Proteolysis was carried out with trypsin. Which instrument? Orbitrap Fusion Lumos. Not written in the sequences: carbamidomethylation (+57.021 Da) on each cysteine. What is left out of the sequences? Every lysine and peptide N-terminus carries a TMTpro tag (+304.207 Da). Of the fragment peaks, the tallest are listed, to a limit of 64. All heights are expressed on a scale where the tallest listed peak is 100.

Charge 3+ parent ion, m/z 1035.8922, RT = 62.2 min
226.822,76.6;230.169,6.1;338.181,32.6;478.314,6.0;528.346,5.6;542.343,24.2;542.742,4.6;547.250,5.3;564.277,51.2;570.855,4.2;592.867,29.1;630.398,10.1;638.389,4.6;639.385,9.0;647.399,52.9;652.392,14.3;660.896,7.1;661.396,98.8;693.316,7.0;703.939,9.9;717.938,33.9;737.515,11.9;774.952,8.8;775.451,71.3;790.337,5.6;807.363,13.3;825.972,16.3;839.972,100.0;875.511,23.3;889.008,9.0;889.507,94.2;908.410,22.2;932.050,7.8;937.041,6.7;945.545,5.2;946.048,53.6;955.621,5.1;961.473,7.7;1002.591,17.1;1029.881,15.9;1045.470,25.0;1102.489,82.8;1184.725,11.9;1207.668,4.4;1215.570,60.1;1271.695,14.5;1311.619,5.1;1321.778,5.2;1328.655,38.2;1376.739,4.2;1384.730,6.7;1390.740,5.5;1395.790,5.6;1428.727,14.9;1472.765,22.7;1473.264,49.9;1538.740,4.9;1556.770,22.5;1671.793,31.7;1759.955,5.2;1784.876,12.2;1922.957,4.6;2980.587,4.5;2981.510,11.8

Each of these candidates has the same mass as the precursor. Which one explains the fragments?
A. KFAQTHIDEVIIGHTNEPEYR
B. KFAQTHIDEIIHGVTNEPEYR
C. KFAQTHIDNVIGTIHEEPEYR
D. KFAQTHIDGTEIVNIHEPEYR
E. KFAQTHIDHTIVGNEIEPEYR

A (KFAQTHIDEVIIGHTNEPEYR). Matched b and y ions stand at 28 for A, 22 for B, 19 for C, 19 for D and 19 for E.

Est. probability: 0.99
Annotated peaks:
338.18 y2
478.31 b3^2
542.34 b4^2
542.74 y9-H2O^2
547.25 y4-NH3
564.28 y4
592.87 b5^2
652.39 b6-H2O^2
661.40 b6^2
693.32 y5
717.94 b7^2
737.52 b1
775.45 b8^2
790.34 y6-NH3
807.36 y6
839.97 b9^2
889.51 b10^2
908.41 y7
937.04 b11-H2O^2
946.05 b11^2
955.62 b3
961.47 y16^2
1002.59 b12^2
1029.88 prec-H2O^3
1045.47 y8
1102.49 y9
1184.73 b5
1215.57 y10
1271.70 b17^2
1311.62 y11-NH3
1321.78 b6
1328.66 y11
1556.77 y13
1671.79 y14
1784.88 y15